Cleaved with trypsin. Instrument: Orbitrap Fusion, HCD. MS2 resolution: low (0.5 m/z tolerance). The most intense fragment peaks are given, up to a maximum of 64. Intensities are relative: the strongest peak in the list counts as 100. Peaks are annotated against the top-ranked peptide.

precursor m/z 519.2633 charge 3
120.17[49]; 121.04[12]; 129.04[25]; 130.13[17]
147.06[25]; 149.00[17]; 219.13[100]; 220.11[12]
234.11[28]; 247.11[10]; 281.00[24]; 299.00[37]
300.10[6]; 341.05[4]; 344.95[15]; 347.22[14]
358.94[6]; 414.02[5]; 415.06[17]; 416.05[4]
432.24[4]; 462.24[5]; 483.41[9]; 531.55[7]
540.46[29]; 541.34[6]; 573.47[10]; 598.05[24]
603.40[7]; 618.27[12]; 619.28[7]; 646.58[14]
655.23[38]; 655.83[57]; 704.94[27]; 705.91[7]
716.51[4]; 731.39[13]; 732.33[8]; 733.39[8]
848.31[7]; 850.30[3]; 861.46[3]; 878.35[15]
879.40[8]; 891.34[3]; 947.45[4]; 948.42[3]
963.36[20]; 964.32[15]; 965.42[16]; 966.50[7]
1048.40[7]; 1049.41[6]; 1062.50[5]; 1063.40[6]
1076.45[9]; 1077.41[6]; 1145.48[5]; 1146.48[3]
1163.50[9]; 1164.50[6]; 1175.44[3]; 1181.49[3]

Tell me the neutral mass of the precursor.
1554.768 Da, found by subtracting 1.00728 from the m/z and multiplying the difference by 3.

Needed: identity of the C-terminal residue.
K = lysine.

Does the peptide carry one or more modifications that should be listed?
No modifications to list.

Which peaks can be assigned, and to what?
147.06 = y1, 234.11 = y2, 347.22 = y3, 462.24 = y4, 618.27 = y5, 731.39 = y6, 878.35 = y7, 965.42 = y8, 483.41 = y8++, 540.46 = y9++, 598.05 = y10++, 655.23 = y11++, 704.94 = y12++, 247.11 = b2, 129.04 = y1-H2O, 861.46 = y7-NH3, 947.45 = y8-H2O, 1062.50 = y9-NH3, 1076.45 = b9-H2O, 219.13 = a2, 120.17 = immonium F, 879.40 = y7 M+1, 948.42 = y8-H2O M+1, 966.50 = y8 M+1, 1077.41 = b9-H2O M+1

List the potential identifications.
FVDDNSFIRDISK, probability 99%

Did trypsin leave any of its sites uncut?
The peptide has 1, after R9.

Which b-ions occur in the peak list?
b2.